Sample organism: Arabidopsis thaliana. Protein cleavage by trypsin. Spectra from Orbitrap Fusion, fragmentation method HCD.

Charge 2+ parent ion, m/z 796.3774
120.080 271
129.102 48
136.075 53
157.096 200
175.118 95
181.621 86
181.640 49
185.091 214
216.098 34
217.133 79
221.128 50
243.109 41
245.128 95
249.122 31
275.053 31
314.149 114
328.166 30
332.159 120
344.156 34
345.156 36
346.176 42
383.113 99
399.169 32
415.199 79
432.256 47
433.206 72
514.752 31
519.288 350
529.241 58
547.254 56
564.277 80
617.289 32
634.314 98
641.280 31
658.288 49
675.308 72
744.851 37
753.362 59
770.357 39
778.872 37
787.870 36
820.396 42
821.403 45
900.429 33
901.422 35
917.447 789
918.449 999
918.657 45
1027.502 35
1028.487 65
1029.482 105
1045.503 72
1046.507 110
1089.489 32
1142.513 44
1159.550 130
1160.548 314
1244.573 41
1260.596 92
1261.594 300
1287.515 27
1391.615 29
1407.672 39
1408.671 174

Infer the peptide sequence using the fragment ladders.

Neutral precursor mass: 1590.740 Da, from m/z 796.3774 at charge 2+.

y series | from C-terminus | start H2O + H+ (19.018):
y1 175.118: +156.100 = R
y? 432.256: +257.138 = a gap that could be E + K, or R + T
y? 519.288: +87.032 = S
y? 634.314: +115.026 = D
y? 820.396: +186.082 = W
y? 917.447: +97.051 = P
y? 1045.503: +128.056 = Q
y? 1159.550: +114.047 = N
y? 1260.596: +101.046 = T
y? 1407.672: +147.076 = F
Interval from the last y ion to the full peptide (MH+): 184.08 = a gap that could be P + S

Starting from a proton (1.007), the b series reads from the N-terminus:
b2 185.091: +184.084 = a gap that could be P + S
b3 332.159: +147.068 = F
b4 433.206: +101.047 = T
b5 547.254: +114.048 = N
b6 675.308: +128.054 = Q

Putting the steps together: {184.084}FTNQPWDS{257.138}R. This is not a full sequence.

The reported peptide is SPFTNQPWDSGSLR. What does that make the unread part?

SP weighs 184.085, for the gap of 184.084.
GSL weighs 257.138, for the gap of 257.138.
Peptide mass: 1590.743 Da (calculated).

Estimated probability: 99%
Peak assignments: immonium F = 120.080, a2 = 157.096, y1 = 175.118, b2 = 185.091, internal TN = 216.098, internal PF-CO = 217.133, internal FT-CO = 221.128, internal NQ = 243.109, internal PF = 245.128, internal FT = 249.122, b3-H2O = 314.149, internal PFT-H2O = 328.166, b3 = 332.159, internal TNQ = 344.156, internal PFT = 346.176, internal PWD = 399.169, b4-H2O = 415.199, y4 = 432.256, b4 = 433.206, y5 = 519.288, b5-H2O = 529.241, b5 = 547.254, y6-NH3 = 617.289, y6 = 634.314, b6-NH3 = 658.288, b6 = 675.308, prec-NH3 2+ = 787.870, y7 = 820.396, y7 iso1 = 821.403, y8 = 917.447, y9-H2O = 1027.502, y9-NH3 = 1028.487, y9 = 1045.503, y10-NH3 = 1142.513, y10 = 1159.550, y11 = 1260.596, b12-NH3 = 1287.515, y12 = 1407.672